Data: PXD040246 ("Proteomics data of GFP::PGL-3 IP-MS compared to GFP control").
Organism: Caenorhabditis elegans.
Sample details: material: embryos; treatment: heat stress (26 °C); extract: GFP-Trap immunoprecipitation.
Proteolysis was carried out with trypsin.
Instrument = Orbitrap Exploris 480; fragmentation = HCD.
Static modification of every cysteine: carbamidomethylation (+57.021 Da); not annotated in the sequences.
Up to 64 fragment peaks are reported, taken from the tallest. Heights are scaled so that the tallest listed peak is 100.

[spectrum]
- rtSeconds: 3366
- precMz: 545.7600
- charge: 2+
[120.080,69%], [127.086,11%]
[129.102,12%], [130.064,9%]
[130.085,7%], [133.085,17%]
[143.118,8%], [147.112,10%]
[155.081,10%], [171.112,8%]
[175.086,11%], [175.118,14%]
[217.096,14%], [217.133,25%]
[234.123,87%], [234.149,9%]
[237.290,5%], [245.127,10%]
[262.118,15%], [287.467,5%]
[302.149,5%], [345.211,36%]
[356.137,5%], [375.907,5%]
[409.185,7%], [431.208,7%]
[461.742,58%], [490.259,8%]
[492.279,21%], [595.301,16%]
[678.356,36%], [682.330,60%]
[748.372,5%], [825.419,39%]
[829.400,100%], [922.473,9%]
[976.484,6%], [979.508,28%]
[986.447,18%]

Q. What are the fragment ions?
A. 175.118 = y1, 595.301 = y4, 682.330 = y5, 829.400 = y6, 262.118 = b2, 409.185 = b3, 234.123 = a2, 120.080 = imm(F)

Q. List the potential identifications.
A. NFFSCIFR
Certainty: near certain

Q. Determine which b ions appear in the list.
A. b2 and b3.